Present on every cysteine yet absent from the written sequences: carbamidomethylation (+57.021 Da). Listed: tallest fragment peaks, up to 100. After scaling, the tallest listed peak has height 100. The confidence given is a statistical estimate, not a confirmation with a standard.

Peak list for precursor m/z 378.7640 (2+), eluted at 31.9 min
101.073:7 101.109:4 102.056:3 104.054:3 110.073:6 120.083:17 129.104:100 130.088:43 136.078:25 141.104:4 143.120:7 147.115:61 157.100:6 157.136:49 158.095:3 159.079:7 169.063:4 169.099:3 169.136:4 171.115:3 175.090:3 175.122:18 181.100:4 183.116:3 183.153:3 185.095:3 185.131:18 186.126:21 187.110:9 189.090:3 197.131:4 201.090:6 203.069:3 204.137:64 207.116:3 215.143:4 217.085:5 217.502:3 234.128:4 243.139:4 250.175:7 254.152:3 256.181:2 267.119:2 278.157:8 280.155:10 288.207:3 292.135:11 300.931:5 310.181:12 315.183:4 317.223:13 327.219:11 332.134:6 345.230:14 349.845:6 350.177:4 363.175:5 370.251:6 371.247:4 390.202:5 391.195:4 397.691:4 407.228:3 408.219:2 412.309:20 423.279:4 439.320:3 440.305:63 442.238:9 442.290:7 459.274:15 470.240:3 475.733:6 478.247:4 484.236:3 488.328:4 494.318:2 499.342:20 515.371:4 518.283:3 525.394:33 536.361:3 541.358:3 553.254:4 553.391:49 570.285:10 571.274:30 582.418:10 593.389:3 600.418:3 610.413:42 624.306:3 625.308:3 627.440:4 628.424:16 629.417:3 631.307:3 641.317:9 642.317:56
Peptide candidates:
  RVAILGK (99%)
Modified residues: none
Calculated mass: 755.5018 Da
Precursor mass error: +15.4 ppm
Bond coverage: 6 of 6
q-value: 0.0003
Observed mass: 755.513 Da
Order not fixed by the main ion series: none
Ion assignments: y1+ 147.115, y2+ 204.137, y3+ 317.223, y6+ 600.418, b2+ 256.181, b3+ 327.219, b4+ 440.305, b5+ 553.391, b6+ 610.413, y1-H2O+ 129.104, y1-NH3+ 130.088, y2-H2O+ 186.126, y2-NH3+ 187.110, b4-NH3+ 423.279, b5-NH3+ 536.361, b6-NH3+ 593.389, a4+ 412.309, a5+ 525.394, a6+ 582.418, p-NH3++ 370.251, Imm-K 101.109

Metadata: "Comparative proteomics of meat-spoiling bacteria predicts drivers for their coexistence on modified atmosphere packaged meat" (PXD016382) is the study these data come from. Conditions of this sample: material: bacterial cells; medium: meat simulation medium; time: exponential growth phase. Proteolysis: trypsin. Instrument: Q Exactive HF-X; fragmentation: HCD.